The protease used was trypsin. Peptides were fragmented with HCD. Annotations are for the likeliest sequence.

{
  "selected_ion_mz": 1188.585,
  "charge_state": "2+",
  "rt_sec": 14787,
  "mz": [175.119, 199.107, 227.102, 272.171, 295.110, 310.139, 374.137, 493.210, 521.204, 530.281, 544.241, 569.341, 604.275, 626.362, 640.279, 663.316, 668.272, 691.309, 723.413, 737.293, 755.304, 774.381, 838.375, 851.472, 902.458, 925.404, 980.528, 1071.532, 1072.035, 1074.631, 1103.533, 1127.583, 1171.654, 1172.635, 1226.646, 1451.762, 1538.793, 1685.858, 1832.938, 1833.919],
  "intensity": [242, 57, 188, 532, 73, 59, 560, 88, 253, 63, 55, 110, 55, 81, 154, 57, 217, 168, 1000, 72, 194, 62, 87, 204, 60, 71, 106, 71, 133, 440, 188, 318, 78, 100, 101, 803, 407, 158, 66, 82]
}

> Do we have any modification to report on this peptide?
Modified: yes (oxidation on M5).

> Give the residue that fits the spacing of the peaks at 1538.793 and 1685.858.
Difference 147.065, in line with phenylalanine (F) (residue mass 147.068).

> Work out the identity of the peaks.
175.12 -> y1; 199.11 -> int. PE-CO; 227.10 -> int. PE; 272.17 -> y2; 295.11 -> int. M[Oxidation]F; 374.14 -> int. PEM[Oxidation]; 521.20 -> int. PEM[Oxidation]F; 544.24 -> b5; 569.34 -> y5; 626.36 -> y6; 663.32 -> a6; 668.27 -> int. PEM[Oxidation]FF; 691.31 -> b6; 723.41 -> y7; 755.30 -> int. PEM[Oxidation]FFS; 774.38 -> b7-CH4SO; 838.38 -> b7; 851.47 -> y8; 925.40 -> b8; 1071.53 -> y19-CH4SO^2; 1072.04 -> y19-CH4SO^2 isotope; 1103.53 -> y19^2; 1127.58 -> y10; 1226.65 -> y11; 1451.76 -> y13; 1538.79 -> y14; 1685.86 -> y15; 1832.94 -> y16

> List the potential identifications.
VAPEM[Oxidation]FFSPQVFEQPGPSIPR
Certainty: confident, 99%
Other candidates: n/a

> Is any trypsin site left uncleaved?
The peptide contains none.

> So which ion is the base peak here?
The signal at m/z 723.413 is annotated y7: the last 7 residues (PGPSIPR), charge 1+.

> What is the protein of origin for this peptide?
Actin-like protein 8 (ACTL8, Q9H568), residues 254 to 274.

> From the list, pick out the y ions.
y1, y2, y5, y6, y7, y8, y10, y11, y13, y14, y15, y16 and y19.